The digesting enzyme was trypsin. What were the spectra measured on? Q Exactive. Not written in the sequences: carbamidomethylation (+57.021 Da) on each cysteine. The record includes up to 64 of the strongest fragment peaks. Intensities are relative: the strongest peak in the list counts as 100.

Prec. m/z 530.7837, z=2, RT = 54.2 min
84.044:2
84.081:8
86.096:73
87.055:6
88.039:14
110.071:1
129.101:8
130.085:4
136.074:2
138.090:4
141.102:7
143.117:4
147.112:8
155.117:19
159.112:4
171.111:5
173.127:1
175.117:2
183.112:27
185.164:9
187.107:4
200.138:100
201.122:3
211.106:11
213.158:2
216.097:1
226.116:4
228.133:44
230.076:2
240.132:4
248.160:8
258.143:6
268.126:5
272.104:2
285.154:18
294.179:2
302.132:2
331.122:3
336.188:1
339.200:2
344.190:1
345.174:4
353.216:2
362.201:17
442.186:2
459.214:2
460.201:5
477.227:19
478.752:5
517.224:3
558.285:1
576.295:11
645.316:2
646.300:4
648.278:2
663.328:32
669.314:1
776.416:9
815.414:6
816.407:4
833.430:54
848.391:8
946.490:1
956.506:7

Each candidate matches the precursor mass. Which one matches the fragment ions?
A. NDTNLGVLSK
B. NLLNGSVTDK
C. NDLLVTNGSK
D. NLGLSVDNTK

The peptide is NLGLSVDNTK (D). b and y ions matched in the spectrum: 3 for A, 3 for B, 2 for C and 10 for D.

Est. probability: 99%
Ions assigned: 84.08 is immonium K-NH3, 86.10 is immonium L/I, 87.06 is a1, 88.04 is immonium D, 129.10 is y1-H2O, 130.09 is y1-NH3, 143.12 is int LG-CO, 147.11 is y1, 159.11 is int SV-CO, 171.11 is int LG, 173.13 is int LS-CO, 183.11 is int LS-H2O, 187.11 is int SV, 200.14 is a2, 201.12 is int LS, 211.11 is b2-NH3, 216.10 is int NT, 228.13 is b2, 230.08 is int DN, 240.13 is int GLS-H2O, 248.16 is y2, 258.14 is int GLS, 268.13 is b3-NH3, 285.15 is b3, 302.13 is int SVD, 331.12 is int DNT, 344.19 is y3-H2O, 345.17 is y3-NH3, 362.20 is y3, 459.21 is y4-H2O, 460.20 is y4-NH3, 477.23 is y4, 558.29 is y5-H2O, 576.30 is y5, 645.32 is y6-H2O, 646.30 is y6-NH3, 663.33 is y6, 776.42 is y7, 815.41 is y8-H2O, 816.41 is y8-NH3, 833.43 is y8